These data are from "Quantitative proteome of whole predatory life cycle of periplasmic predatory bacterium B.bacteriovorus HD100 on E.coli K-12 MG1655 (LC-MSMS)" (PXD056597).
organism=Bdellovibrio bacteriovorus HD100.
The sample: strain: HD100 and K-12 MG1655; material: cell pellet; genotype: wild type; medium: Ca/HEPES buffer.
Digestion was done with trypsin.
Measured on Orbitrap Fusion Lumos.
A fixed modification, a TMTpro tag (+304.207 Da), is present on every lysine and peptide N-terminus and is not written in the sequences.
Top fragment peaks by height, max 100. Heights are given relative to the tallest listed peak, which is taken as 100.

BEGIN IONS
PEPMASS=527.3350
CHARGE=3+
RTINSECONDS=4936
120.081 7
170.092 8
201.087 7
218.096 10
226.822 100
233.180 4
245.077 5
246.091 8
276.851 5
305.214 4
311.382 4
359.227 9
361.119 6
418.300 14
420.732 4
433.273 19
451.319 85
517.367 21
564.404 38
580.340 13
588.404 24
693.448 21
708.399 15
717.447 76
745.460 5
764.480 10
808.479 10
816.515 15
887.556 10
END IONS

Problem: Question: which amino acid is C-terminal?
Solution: Residue: lysine (K).

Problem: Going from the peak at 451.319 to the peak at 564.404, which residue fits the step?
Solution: The distance between the peaks is 113.085, which fits the residue mass of leucine or isoleucine (L/I), 113.084.

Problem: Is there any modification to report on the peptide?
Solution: Modifications to report: none.

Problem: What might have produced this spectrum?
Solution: LVAEVAELK
Conf.: 0.99

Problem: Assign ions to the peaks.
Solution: 451.32 y1, 564.40 y2, 693.45 y3, 764.48 y4, 418.30 b1, 517.37 b2, 588.40 b3, 717.45 b4, 816.52 b5, 887.56 b6, 201.09 internal AE, 305.21 whole tag

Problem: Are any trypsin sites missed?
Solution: None present.

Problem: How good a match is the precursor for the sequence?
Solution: Calc. m/z 527.3353, error -0.6 ppm.